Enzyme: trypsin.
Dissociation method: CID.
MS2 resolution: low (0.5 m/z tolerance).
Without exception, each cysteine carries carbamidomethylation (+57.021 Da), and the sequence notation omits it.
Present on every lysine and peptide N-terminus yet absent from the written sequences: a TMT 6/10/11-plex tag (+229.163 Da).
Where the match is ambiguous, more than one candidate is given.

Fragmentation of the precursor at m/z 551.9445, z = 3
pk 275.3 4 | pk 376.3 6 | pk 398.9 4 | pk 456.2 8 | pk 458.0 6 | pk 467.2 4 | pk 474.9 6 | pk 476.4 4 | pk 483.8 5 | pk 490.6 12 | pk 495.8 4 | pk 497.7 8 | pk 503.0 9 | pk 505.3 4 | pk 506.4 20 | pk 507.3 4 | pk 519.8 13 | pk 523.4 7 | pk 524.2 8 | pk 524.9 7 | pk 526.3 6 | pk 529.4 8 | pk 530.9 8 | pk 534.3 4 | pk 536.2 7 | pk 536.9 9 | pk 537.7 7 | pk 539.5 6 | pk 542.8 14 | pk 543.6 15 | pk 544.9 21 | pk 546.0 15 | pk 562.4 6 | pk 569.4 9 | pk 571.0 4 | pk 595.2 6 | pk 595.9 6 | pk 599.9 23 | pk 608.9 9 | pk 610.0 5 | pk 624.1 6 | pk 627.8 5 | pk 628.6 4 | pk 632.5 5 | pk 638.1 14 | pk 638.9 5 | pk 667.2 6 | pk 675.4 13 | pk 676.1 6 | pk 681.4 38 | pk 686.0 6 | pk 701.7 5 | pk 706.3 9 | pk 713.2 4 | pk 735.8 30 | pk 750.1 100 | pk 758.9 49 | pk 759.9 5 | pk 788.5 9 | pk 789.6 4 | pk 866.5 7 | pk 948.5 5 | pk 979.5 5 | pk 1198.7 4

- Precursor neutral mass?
  1652.812 Da, calculated as (m/z − 1.00728) × 3.

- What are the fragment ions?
  y3 +YHH at 456.2, y4 +I at 569.4, y5 +H at 706.3, y6 +C at 866.5, y7 +L at 979.5, y7(2+) at 490.6, b3 +TCA at 562.4, b4 +I at 675.4, b5 +L at 788.5, b6 +C at 948.5, b6(2+) at 474.9, b7(2+) +H at 543.6, b8 +I at 1198.7, b8(2+) at 599.9, b9(2+) +Y at 681.4, b10(2+) +H at 750.1, b5+i at 789.6

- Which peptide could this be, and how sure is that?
  1. TCAILCHIYHH, 0.99

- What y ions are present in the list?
  y3, y4, y5, y6 and y7.

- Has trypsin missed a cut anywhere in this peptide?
  Count: 0.

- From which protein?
  Eukaryotic translation initiation factor 3 subunit C-like protein (EIF3CL, B5ME19, Homo sapiens), residues 567 to 577; the same sequence is also encoded elsewhere (other genes: 2).

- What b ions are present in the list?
  b3, b4, b5, b6, b7, b8, b9 and b10.